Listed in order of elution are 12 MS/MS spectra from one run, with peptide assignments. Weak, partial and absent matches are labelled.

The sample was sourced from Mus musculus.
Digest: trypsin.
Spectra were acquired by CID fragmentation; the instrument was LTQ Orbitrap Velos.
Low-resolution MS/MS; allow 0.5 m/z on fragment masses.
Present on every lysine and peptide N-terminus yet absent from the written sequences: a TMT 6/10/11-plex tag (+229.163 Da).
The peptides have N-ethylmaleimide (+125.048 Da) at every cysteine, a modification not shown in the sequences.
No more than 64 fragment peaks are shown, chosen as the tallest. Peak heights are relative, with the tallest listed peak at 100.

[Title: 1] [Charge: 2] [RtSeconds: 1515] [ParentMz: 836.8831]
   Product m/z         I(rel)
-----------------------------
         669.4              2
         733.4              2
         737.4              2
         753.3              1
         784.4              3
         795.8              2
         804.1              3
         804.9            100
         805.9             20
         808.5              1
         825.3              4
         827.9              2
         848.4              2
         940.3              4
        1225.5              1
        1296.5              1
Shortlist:
- M[Oxidation]AGIDDCYTSAR (strong)
Elemental formula: C66[13C]4H110N17[15N]O25S2; Termini: one end was not made by the enzyme
Labelled peaks: 733.4 -> b5, 825.3 -> y6, 848.4 -> b6, 940.3 -> y7

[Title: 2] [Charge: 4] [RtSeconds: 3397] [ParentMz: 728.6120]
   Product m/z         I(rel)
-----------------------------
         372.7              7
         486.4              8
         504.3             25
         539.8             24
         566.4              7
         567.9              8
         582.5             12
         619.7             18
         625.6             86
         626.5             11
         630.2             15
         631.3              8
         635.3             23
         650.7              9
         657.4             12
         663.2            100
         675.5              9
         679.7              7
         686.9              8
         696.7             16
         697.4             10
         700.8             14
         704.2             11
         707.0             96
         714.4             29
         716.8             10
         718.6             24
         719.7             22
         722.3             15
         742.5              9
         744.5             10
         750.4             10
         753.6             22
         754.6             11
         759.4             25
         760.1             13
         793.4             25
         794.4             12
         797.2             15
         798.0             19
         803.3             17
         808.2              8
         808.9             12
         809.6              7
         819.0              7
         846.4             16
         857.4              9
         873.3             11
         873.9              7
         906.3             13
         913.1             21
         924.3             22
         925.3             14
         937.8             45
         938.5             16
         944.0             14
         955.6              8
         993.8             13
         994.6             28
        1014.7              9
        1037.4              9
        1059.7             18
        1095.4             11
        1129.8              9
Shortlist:
- QQQQMEQEKQELMASMEEAR picked at isotope +1 (moderate)
- QQQQMEQEKQ[Deamidated]ELMASMEEAR (very weak)
- QQQQMEQ[Deamidated]EKQELMASMEEAR (very weak)
Labelled peaks under the best match: 486.4 -> b2, 504.3 -> y4, 635.3 -> y5, 722.3 -> y6, 742.5 -> b4, 793.4 -> y7, 794.4 -> y7 13C, 808.9 -> b9++, 924.3 -> y8, 925.3 -> y8 13C, 937.8 -> b11++, 1037.4 -> y9, 1059.7 -> b13++, 1095.4 -> b14++, 1129.8 -> b15-H2O++

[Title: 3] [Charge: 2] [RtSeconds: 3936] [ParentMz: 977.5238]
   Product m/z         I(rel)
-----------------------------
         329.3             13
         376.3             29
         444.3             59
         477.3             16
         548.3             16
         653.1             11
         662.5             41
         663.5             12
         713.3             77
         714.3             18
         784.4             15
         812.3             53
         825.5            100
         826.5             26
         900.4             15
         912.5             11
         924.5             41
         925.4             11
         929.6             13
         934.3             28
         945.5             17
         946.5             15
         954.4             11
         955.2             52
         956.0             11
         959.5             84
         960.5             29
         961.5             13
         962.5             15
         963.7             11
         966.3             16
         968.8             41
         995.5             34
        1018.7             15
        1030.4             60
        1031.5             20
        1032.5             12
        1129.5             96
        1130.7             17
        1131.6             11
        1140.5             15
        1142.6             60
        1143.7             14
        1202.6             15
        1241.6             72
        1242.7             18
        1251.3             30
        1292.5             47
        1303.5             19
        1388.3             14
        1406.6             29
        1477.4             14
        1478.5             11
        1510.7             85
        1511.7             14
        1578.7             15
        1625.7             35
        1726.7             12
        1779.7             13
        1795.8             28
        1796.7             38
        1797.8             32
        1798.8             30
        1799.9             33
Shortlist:
- VDGN[Ammonia-loss]DVFAVYNATK (moderate)
Labelled peaks: 329.3 -> b1, 376.3 -> y1, 444.3 -> b2, 477.3 -> y2, 548.3 -> y3, 662.5 -> y4, 663.5 -> y4 13C, 713.3 -> b5, 714.3 -> b5 13C, 784.4 -> a6, 812.3 -> b6, 825.5 -> y5, 826.5 -> y5 13C, 924.5 -> y6, 925.4 -> y6 13C, 959.5 -> b7, 960.5 -> b7 13C, 968.8 -> precursor-H2O++, 995.5 -> y7, 1030.4 -> b8, 1031.5 -> b8 13C, 1129.5 -> b9, 1130.7 -> b9 13C, 1142.6 -> y8, 1143.7 -> y8 13C, 1241.6 -> y9, 1242.7 -> y9 13C, 1292.5 -> b10, 1406.6 -> b11, 1510.7 -> y12, 1511.7 -> y12 13C, 1578.7 -> b13, 1625.7 -> y13

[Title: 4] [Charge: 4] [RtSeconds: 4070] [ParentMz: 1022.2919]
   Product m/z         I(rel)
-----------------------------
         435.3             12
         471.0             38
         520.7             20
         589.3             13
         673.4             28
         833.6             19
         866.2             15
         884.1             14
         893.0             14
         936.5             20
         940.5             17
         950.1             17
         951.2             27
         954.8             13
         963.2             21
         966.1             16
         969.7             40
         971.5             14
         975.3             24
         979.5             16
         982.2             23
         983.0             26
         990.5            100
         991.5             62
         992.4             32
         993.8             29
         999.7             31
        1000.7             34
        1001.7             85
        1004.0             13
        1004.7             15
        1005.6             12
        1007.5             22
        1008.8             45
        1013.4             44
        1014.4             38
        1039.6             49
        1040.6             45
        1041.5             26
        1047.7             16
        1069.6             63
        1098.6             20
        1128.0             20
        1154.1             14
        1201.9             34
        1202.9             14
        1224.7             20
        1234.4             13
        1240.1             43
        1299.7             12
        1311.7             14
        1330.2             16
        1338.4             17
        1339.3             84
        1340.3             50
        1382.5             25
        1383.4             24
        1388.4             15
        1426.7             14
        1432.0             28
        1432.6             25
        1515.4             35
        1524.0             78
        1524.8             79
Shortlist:
- DTLNPVAVPVSSPTATKPSPANTASPCTSN[Deamidated]INPPR (weak)
- DTLNPVAVPVSSPTATKPSPANTASPCTSNIN[Deamidated]PPR (weak)
The doubt is over which residue is modified.
Labelled peaks under the best match: 673.4 -> b4, 940.5 -> b7, 951.2 -> y25+++, 975.3 -> y18++, 1039.6 -> b8, 1154.1 -> y19++, 1224.7 -> y10, 1240.1 -> y21++, 1311.7 -> y11, 1339.3 -> y23++, 1382.5 -> y12 or y24++, 1388.4 -> b24++, 1432.0 -> b25++, 1524.0 -> y27++

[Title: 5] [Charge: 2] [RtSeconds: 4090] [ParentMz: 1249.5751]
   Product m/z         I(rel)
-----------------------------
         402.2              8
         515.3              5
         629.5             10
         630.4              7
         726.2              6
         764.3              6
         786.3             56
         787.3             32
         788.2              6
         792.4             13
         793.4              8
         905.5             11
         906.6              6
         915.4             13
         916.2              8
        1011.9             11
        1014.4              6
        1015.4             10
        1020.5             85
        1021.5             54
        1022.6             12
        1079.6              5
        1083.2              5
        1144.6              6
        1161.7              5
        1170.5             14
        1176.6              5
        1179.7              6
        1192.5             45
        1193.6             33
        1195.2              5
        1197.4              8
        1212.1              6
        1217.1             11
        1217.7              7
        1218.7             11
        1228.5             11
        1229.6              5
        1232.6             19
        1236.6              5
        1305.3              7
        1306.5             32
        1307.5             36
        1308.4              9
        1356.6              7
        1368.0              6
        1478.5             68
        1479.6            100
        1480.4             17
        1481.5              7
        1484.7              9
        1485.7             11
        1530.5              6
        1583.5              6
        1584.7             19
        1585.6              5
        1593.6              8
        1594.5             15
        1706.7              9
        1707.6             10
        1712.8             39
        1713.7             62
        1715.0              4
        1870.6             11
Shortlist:
- ATLNYLN[Deamidated]GDYEVEPGCGGDR (very strong)
Elemental formula: C104[13C]4H161N26[15N]O39S
Labelled peaks: 402.2 -> b2, 515.3 -> b3, 629.5 -> b4, 764.3 -> a5, 786.3 -> y7, 787.3 -> y7 13C, 792.4 -> b5, 793.4 -> b5 13C, 905.5 -> b6, 906.6 -> b6 13C, 915.4 -> y8, 916.2 -> y8 13C, 1014.4 -> y9, 1020.5 -> b7, 1021.5 -> b7 13C, 1192.5 -> b9, 1193.6 -> b9 13C, 1306.5 -> y11, 1478.5 -> y13, 1484.7 -> b11, 1593.6 -> y14, 1706.7 -> y15, 1707.6 -> y15 13C, 1712.8 -> b13

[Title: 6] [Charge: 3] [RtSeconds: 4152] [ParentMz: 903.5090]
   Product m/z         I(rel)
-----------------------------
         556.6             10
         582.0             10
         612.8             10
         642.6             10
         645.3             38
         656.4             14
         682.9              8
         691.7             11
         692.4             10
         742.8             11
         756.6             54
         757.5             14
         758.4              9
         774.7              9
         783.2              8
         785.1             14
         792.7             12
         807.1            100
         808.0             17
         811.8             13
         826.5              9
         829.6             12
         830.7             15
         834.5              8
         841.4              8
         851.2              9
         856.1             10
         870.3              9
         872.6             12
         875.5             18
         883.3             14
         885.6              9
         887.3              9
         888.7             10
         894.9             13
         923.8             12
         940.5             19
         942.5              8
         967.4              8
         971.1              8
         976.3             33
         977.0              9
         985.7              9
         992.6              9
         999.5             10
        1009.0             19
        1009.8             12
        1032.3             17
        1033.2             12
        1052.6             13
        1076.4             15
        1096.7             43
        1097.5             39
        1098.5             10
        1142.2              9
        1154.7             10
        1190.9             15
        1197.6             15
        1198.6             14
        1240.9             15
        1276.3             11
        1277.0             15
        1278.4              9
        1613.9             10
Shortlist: not identified

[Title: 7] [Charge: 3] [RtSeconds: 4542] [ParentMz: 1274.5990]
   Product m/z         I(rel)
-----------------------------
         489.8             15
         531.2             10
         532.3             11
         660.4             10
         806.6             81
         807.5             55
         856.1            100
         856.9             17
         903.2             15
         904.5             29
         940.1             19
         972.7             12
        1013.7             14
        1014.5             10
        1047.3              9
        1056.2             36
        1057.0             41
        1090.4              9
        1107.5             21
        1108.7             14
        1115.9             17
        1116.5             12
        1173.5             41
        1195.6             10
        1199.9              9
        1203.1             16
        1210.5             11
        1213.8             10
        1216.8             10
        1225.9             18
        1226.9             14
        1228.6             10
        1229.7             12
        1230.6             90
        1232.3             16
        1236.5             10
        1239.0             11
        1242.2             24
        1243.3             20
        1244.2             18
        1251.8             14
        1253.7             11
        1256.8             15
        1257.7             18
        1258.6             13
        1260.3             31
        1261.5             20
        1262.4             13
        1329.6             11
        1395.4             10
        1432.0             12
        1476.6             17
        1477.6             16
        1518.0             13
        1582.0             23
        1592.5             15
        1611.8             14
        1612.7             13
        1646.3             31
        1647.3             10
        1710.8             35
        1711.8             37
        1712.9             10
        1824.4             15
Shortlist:
- VKYEEPEYDVPAFGFDSEPEMNEEPSGDR picked at isotope +1 (moderate)
- VKYEEPEYDVPAFGFDSEPEMN[Deamidated]EEPSGDR (very weak)
The extra dalton could be deamidation or an isotope peak.
Labelled peaks under the best match: 489.8 -> b4++, 531.2 -> y5, 660.4 -> y6, 806.6 -> b9++, 856.1 -> b10++, 903.2 -> y8, 904.5 -> b11++, 940.1 -> b12++, 1013.7 -> b13++, 1056.2 -> y19++, 1107.5 -> b5, 1115.9 -> b15++, 1173.5 -> b16++, 1216.8 -> b17++, 1260.3 -> y11, 1261.5 -> y11 13C, 1329.6 -> b19++, 1476.6 -> y13, 1477.6 -> y13 13C, 1611.8 -> b9, 1612.7 -> b9 13C, 1710.8 -> b10, 1711.8 -> b10 13C

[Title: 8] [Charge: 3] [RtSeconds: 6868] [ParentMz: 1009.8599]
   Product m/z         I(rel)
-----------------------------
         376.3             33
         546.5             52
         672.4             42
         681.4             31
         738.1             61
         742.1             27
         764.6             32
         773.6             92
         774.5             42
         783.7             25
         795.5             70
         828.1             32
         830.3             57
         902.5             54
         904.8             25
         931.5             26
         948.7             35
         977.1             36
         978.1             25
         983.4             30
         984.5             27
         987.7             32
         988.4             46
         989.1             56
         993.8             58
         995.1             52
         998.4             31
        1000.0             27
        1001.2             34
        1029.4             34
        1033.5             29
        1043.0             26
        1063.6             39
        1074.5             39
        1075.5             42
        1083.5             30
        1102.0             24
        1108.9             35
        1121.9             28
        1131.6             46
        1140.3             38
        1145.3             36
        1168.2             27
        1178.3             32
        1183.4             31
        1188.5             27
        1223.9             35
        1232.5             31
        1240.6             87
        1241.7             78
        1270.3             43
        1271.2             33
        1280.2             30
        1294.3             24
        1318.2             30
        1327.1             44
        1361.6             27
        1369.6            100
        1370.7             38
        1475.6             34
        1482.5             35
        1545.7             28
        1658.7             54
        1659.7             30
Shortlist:
- WNTDNTLGTEIAIED[Dehydrated]QICQGLK (very weak)
Labelled peaks: 376.3 -> y1, 546.5 -> y3, 738.1 -> b11++, 742.1 -> y10++, 764.6 -> b12-H2O++, 773.6 -> b12++, 830.3 -> b13++, 902.5 -> y5, 1063.6 -> b17++, 1074.5 -> b7, 1131.6 -> b8, 1232.5 -> b9 or b19-H2O++, 1240.6 -> y8, 1270.3 -> b20++, 1327.1 -> b21++, 1361.6 -> b10, 1369.6 -> y9, 1370.7 -> y9 13C, 1482.5 -> y10, 1545.7 -> b12, 1658.7 -> b13, 1659.7 -> b13 13C

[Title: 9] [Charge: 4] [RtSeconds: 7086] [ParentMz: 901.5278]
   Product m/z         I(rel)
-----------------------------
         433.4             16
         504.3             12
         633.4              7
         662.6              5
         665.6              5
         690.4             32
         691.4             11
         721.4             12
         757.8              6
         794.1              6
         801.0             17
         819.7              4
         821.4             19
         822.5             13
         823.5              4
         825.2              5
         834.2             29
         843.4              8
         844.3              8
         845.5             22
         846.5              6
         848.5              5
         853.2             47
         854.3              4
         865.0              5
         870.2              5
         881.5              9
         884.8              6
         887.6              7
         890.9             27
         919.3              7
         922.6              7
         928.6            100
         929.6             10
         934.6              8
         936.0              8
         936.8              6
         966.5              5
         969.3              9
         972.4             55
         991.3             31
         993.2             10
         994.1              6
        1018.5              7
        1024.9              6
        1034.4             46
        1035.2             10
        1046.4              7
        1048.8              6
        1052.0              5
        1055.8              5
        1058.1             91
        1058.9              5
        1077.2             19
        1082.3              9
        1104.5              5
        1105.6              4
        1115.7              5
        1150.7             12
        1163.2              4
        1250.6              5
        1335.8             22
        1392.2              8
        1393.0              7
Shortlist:
- GKELTGLGN[Deamidated]ALKNPFGNVGLLMGEAGK (moderate)
- GKELTGLGNALKN[Deamidated]PFGNVGLLMGEAGK (very weak)
The doubt is over which residue is modified.
Labelled peaks under the best match: 433.4 -> y2, 504.3 -> y3, 633.4 -> y4, 690.4 -> y5, 691.4 -> y5 13C, 801.0 -> b17+++ or y14-H2O++, 821.4 -> y6, 822.5 -> y6 13C, 853.2 -> b19+++, 890.9 -> b20+++, 928.6 -> b21+++, 934.6 -> y7, 936.0 -> b12++, 972.4 -> b22+++, 991.3 -> b23+++, 993.2 -> b13++, 1034.4 -> b24+++, 1058.1 -> b25+++, 1104.5 -> y9, 1105.6 -> y9 13C, 1392.2 -> b21++

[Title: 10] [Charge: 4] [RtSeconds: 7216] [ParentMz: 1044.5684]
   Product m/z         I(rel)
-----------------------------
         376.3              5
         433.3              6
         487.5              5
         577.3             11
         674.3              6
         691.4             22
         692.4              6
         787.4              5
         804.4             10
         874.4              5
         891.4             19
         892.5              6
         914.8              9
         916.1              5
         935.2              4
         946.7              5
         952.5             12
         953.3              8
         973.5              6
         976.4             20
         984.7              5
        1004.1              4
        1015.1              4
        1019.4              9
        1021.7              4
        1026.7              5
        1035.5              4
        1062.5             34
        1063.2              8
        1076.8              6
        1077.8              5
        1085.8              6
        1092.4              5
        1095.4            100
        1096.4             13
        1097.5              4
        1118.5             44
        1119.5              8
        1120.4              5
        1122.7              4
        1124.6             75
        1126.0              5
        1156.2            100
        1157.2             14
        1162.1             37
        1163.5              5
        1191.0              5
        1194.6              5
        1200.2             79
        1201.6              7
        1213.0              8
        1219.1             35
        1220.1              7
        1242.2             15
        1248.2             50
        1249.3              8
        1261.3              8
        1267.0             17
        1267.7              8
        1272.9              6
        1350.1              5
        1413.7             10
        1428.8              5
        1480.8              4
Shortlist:
- TIGTKPVAHIDQFTADMLGSAELAEEVSLNGSGK picked at isotope +1 (strong)
Elemental formula: C174[13C]12H304N43[15N]3O59S
Labelled peaks: 376.3 -> y1, 433.3 -> y2, 577.3 -> y4, 674.3 -> y5-NH3, 691.4 -> y5, 692.4 -> y5 13C, 787.4 -> y6-NH3, 804.4 -> y6, 874.4 -> y7-NH3, 891.4 -> y7, 892.5 -> y7 13C, 914.8 -> b22+++, 952.5 -> b23+++, 973.5 -> y8-NH3, 976.4 -> b24+++, 984.7 -> b14++, 1019.4 -> b25+++, 1062.5 -> b26+++, 1095.4 -> b27+++, 1124.6 -> b28+++, 1162.1 -> b29+++, 1248.2 -> b32+++, 1267.0 -> b33+++, 1350.1 -> y24++

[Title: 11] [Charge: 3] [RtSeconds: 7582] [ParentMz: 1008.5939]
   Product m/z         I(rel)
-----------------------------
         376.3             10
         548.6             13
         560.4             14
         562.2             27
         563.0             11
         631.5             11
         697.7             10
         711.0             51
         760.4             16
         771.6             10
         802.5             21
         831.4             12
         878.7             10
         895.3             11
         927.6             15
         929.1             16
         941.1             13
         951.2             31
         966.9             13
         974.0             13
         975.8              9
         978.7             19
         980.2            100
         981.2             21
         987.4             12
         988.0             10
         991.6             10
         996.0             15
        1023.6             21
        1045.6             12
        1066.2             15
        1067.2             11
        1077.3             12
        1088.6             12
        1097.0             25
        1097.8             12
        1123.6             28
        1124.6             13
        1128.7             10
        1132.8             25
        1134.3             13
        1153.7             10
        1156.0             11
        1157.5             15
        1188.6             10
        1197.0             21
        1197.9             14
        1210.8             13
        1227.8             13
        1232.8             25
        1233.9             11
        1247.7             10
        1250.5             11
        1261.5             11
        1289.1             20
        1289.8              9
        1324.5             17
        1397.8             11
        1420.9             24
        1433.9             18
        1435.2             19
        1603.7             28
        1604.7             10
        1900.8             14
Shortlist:
- ILNKPVPSLPNMDS[Dehydrated]VFAEAIAK (weak)
- ILNKPVPSLPNMD[Dehydrated]SVFAEAIAK (very weak)
The doubt is over which residue is modified.
Labelled peaks under the best match: 376.3 -> y1, 560.4 -> y3, 631.5 -> y4 or y10++, 711.0 -> b9++, 760.4 -> y5, 802.5 -> y13++, 831.4 -> y6, 927.6 -> b4, 951.2 -> y16++, 974.0 -> b14++, 978.7 -> y7, 1023.6 -> b15++, 1097.0 -> b16++, 1123.6 -> b6, 1124.6 -> b6 13C, 1132.8 -> b17++, 1197.0 -> b18++, 1227.8 -> y19++, 1232.8 -> b19++, 1261.5 -> y10, 1289.1 -> b20++, 1420.9 -> b9, 1603.7 -> y13, 1604.7 -> y13 13C, 1900.8 -> y16

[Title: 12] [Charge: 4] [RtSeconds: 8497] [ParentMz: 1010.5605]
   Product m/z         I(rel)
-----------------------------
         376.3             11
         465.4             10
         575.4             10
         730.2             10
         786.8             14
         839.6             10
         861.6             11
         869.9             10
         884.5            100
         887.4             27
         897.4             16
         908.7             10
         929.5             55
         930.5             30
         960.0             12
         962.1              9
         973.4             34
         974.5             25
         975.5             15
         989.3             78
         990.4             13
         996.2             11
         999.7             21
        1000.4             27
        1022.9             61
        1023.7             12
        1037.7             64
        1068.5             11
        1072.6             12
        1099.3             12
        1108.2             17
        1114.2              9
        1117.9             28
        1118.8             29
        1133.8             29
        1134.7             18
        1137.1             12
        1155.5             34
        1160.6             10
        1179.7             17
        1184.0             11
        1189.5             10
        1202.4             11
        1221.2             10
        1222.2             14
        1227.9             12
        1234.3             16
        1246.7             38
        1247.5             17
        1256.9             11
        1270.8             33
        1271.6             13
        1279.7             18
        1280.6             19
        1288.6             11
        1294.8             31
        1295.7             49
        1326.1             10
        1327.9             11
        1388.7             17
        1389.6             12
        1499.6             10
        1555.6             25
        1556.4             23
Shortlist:
- ESLGELDKQLTTYLTDRIDAFQLPQEAQK picked at isotope +1 (strong)
Elemental formula: C171[13C]12H296N41[15N]3O57
Labelled peaks: 376.3 -> y1, 465.4 -> y6++, 575.4 -> y3, 730.2 -> b9++, 786.8 -> b10++, 884.5 -> b19+++, 929.5 -> y6, 930.5 -> y6 13C, 973.4 -> b7, 974.5 -> b7 13C, 999.7 -> b22+++, 1022.9 -> y22+++, 1037.7 -> b23+++, 1133.8 -> b16++, 1155.5 -> b26+++, 1184.0 -> y18++, 1234.3 -> y19++, 1326.1 -> b19++, 1388.7 -> y10, 1389.6 -> y10 13C, 1555.6 -> b23++